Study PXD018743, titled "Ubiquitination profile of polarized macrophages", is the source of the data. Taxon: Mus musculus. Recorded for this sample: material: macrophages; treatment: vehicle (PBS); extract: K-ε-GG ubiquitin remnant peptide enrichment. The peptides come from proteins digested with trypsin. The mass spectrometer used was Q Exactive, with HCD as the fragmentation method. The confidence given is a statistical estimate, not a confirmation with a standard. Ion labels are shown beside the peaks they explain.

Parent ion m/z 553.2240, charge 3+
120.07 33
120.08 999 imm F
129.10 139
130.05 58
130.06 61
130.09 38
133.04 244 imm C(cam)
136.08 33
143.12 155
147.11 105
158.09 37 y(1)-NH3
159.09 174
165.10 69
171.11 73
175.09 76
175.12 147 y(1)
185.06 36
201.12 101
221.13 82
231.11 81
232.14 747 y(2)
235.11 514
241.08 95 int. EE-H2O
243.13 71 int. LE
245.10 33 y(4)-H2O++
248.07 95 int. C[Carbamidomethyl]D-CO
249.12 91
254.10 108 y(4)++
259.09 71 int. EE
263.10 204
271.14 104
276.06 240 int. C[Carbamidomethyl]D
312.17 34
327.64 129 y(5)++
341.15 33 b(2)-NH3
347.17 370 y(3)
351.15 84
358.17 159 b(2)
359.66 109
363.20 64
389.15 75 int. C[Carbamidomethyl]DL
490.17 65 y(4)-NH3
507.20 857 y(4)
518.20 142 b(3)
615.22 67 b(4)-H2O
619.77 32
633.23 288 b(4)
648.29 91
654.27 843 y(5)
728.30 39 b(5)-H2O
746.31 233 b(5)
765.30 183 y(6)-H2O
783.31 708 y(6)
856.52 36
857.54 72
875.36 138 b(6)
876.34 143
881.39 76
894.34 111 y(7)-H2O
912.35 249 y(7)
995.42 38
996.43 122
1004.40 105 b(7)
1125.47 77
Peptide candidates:
1. DK[GG]C[Carbamidomethyl]DLEEFC[Carbamidomethyl]DGR	0.99
Modified residues: a diglycine remnant of ubiquitin on K2, carbamidomethylation on C3 and carbamidomethylation on C9 | Formula: C65H100N20O27S2 | Mass error: -0.4 ppm | Backbone bonds with an ion: 10 of 11 | Protein: Disintegrin and metalloproteinase domain-containing protein 8 (Adam8, Q05910) | Position in protein: 466-477 | Taxon: Mus musculus | Neutral mass: 1656.650 Da